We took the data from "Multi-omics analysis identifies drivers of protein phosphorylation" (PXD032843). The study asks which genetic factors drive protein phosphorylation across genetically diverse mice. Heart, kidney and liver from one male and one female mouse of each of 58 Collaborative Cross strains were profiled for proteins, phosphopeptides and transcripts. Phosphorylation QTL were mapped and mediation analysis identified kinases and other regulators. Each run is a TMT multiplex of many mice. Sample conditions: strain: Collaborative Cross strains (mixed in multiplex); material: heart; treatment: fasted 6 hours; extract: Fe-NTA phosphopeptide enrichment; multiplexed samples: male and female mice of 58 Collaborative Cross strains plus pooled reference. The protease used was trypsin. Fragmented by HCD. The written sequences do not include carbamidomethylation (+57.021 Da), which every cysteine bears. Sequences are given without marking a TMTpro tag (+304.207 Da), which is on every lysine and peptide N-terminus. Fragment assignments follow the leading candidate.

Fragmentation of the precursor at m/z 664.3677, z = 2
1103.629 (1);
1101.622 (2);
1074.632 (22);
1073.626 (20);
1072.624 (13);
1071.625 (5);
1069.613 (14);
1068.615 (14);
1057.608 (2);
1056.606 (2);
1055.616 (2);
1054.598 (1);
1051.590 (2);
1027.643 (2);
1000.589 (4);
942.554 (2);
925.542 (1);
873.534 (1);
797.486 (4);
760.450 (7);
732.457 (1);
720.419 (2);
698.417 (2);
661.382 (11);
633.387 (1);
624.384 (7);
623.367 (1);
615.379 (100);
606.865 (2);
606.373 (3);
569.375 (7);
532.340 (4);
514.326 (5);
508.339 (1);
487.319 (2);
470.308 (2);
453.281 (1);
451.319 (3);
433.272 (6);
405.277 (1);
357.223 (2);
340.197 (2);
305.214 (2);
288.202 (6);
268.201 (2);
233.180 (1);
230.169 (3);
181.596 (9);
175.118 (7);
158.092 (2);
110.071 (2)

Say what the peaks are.
175.12 (y1), 288.20 (y2), 433.27 (b1), 532.34 (b2), 661.38 (b3), 760.45 (b4), 873.53 (b5), 158.09 (y1-NH3), 357.22 (y3-H3PO4), 470.31 (y4-H3PO4), 569.38 (y5-H3PO4), 698.42 (y6-H3PO4), 797.49 (y7-H3PO4), 514.33 (b2-H2O), 942.55 (b6-H3PO4), 405.28 (a1), 633.39 (a3), 732.46 (a4), 615.38 (prec-H3PO4++), 305.21 (tag ion)

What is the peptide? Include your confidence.
QVEVLS[Phospho]LR - 0.99

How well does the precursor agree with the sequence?
Theory gives m/z 664.3689; the error is then -1.9 ppm.

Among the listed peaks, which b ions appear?
b1, b2, b3, b4 and b5.

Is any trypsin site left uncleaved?
Zero missed sites.